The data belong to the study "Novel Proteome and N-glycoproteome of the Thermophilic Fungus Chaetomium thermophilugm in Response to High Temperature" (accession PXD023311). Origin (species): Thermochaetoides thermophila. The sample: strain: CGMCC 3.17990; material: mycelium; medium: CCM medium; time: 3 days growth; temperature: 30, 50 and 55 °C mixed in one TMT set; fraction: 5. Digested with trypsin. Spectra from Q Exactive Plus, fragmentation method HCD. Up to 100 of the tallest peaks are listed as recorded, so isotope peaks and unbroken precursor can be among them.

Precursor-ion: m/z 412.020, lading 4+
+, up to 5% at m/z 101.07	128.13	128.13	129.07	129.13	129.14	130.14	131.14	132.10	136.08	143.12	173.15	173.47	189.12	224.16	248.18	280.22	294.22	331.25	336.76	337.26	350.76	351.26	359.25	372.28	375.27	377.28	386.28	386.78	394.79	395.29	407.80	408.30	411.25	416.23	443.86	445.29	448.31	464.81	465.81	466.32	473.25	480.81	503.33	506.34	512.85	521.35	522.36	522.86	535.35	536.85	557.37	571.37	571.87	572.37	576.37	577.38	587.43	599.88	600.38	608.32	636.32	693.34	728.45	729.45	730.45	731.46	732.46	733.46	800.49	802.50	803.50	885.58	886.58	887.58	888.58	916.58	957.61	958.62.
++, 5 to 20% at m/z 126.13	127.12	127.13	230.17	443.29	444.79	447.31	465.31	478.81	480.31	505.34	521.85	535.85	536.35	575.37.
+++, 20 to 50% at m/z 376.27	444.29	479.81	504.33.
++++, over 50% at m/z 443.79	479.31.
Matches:
#1 (tmt)-K(tmt)IADALAGAK(tmt), probability 99%
Modified residues: a TMT 6/10/11-plex tag on the N-terminus, a TMT 6/10/11-plex tag on K1 and a TMT 6/10/11-plex tag on K10 | Calculated mass: 1644.0543 Da | Matched intensity: 83% | From protein: Putative thiamin pyrophosphate binding protein (CTHT_0021400, G0S3I7) | Protein positions: 319-328 | Organism: Chaetomium thermophilum | Measured neutral mass: 1644.051 Da
Interpreted peaks: int(AG-CO) = 101.07 | tag reporter = 126.13 | tag reporter = 127.12 | tag reporter = 127.13 | tag reporter = 128.13 | tag reporter = 128.13 | int(AG) = 129.07 | tag reporter = 129.13 | tag reporter = 129.14 | tag reporter = 130.14 | tag reporter = 131.14 | y2++ = 224.16 | whole tag = 230.17 | b1++ = 294.22 | b2++ = 350.76 | b2++ 13C = 351.26 | y1-NH3 = 359.25 | y1 = 376.27 | y1 13C = 377.28 | b3++ = 386.28 | b3++ 13C = 386.78 | b4++ = 443.79 | b4++ 13C = 444.29 | b4++ 13C2 = 444.79 | b4++ 13C3 = 445.29 | y2 = 447.31 | y2 13C = 448.31 | b5++ = 479.31 | b5++ 13C = 479.81 | b5++ 13C2 = 480.31 | b5++ 13C3 = 480.81 | y3 = 504.33 | y3 13C = 505.34 | y3 13C2 = 506.34 | b6++ = 535.85 | b6++ 13C = 536.35 | b6++ 13C2 = 536.85 | b7++ = 571.37 | b7++ 13C = 571.87 | b7++ 13C2 = 572.37 | y4 = 575.37 | y4 13C = 576.37 | y4 13C2 = 577.38 | b1 = 587.43 | b8++ = 599.88 | b8++ 13C = 600.38 | b4 = 886.58 | b4 13C = 887.58 | b4 13C2 = 888.58 | b5 = 957.61 | b5 13C = 958.62